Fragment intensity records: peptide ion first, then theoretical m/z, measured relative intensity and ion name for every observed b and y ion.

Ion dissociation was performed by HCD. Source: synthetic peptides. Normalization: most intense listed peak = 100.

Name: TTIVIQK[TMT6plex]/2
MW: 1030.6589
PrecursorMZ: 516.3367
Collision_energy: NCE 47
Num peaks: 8
203.10 36 b2
316.19 7 b3
376.28 100 y1
504.33 66 y2
617.42 48 y3
656.40 18 b6
716.49 17 y4
829.57 3 y5

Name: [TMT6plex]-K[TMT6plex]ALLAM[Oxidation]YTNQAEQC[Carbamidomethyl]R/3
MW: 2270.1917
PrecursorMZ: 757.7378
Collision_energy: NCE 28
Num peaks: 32
175.12 17 y1
294.22 7 b1^2
329.74 15 b2^2
335.15 11 y2
386.28 70 b3^2
442.82 88 b4^2
463.21 31 y3
478.34 100 b5^2
551.86 91 b6^2
585.25 7 y9^2
592.25 25 y4
633.39 45 b7^2
658.47 4 b2
658.77 3 y10^2
663.29 41 y5
683.91 43 b8^2
740.93 32 b9^2
771.55 11 b3
791.35 23 y6
804.96 31 b10^2
840.48 14 b11^2
884.63 12 b4
905.00 15 b12^2
955.67 10 b5
969.03 8 b13^2
1006.44 41 y8
1049.05 4 b14^2
1102.71 5 b6
1169.50 25 y9
1265.77 3 b7
1316.54 8 y10
1387.57 10 y11

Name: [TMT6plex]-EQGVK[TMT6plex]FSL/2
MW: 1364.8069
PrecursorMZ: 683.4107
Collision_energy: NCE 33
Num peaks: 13
219.13 2 y2
359.21 80 b1
487.27 38 b2
500.81 83 b5^2
504.31 3 y7^2
544.29 15 b3
574.35 86 b6^2
617.86 100 b7^2
643.36 33 b4
723.46 33 y4
822.53 5 y5
879.55 30 y6
1007.61 34 y7

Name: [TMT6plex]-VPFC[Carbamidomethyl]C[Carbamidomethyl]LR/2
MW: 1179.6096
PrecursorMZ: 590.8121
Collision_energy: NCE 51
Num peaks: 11
175.12 59 y1
288.20 13 y2
329.24 100 b1
378.17 2 y5^2
426.29 9 b2
448.23 7 y3
573.36 16 b3
608.26 7 y4
733.39 2 b4
755.33 4 y5
852.39 8 y6

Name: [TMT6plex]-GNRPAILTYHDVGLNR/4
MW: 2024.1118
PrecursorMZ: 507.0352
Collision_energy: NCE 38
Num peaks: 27
175.12 23 y1
279.17 14 b3^2
279.67 3 y5^2
287.19 3 b1
289.16 4 y2
363.22 5 b5^2
401.23 4 b2
405.71 19 y7^2
419.76 16 b6^2
451.59 9 b10^3
459.27 64 y4
476.30 25 b7^2
489.94 54 b11^3
490.27 39 y13^3
526.82 100 b8^2
537.77 2 y9^2
541.97 5 b13^3
542.30 5 y14^3
557.34 3 b3
558.34 64 y5
608.36 82 b9^2
673.36 59 y6
734.40 4 b11^2
734.90 4 y13^2
810.42 8 y7
973.48 2 y8
1052.64 7 b8

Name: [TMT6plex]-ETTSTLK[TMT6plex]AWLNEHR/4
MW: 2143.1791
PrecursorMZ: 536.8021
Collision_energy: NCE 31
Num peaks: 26
156.59 2 y2^2
175.12 25 y1
278.14 4 y4^2
312.18 17 y2
334.68 5 y5^2
359.21 3 b1
427.72 6 y6^2
441.22 7 y3
460.26 7 b2
463.24 6 y7^2
555.26 59 y4
561.31 14 b3
562.32 4 y12^3
610.37 59 b7^2
641.86 47 y8^2
645.89 100 b8^2
648.34 15 b4
668.35 58 y5
698.41 16 y9^2
738.93 32 b9^2
748.93 12 y10^2
749.39 29 b5
792.45 9 y11^2
795.47 6 b10^2
854.43 23 y6
925.46 21 y7

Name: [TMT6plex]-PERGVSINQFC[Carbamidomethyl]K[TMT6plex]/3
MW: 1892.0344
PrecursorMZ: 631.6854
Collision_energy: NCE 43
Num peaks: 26
268.66 7 y2^2
306.69 12 b3^2
335.20 10 b4^2
376.28 82 y1
384.73 7 b5^2
428.25 31 b6^2
456.27 20 b2
484.79 9 b7^2
536.31 100 y2
541.81 36 b8^2
605.84 25 b9^2
612.37 7 b3
669.39 3 b4
679.37 5 b10^2
683.37 45 y3
719.40 5 y10^2
759.39 2 b11^2
768.46 4 b5
811.43 15 y4
855.49 9 b6
925.48 13 y5
968.57 5 b7
1038.56 4 y6
1082.62 13 b8
1125.59 4 y7
1210.67 5 b9

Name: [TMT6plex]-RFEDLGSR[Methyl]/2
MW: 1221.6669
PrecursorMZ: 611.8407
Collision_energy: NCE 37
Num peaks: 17
189.13 100 y1
276.17 2 y2
333.19 3 y3
386.27 14 b1
389.21 17 b4^2
445.75 1 b5^2
446.27 100 y4
474.26 3 b6^2
517.78 5 b7^2
561.30 10 y5
662.38 10 b3
690.34 3 y6
777.41 56 b4
837.41 17 y7
890.49 2 b5
947.51 3 b6
1034.55 7 b7

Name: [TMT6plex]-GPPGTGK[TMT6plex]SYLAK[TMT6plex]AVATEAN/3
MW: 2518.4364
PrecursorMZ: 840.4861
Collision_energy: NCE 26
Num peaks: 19
204.10 18 y2
287.19 100 b1
384.24 12 b2
434.19 12 y4
505.23 12 y5
527.33 59 b7^2
570.84 47 b8^2
652.37 65 b9^2
708.92 100 b10^2
744.43 59 b11^2
923.06 41 b12^2
941.05 18 y14^2
958.58 18 b13^2
1008.12 29 b14^2
1032.59 12 y8
1043.64 18 b15^2
1068.61 24 y17^2
1103.63 18 y9
1117.13 59 y18^2

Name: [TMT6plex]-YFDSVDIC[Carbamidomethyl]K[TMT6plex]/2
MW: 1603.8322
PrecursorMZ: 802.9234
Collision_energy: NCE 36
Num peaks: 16
376.28 31 y1
393.23 49 b1
536.31 49 y2
540.30 18 b2
649.39 75 y3
655.33 100 b3
742.36 24 b4
764.42 35 y4
841.43 16 b5
863.49 10 y5
950.52 59 y6
956.46 88 b6
1065.54 18 y7
1069.54 18 b7
1212.61 29 y8
1229.57 8 b8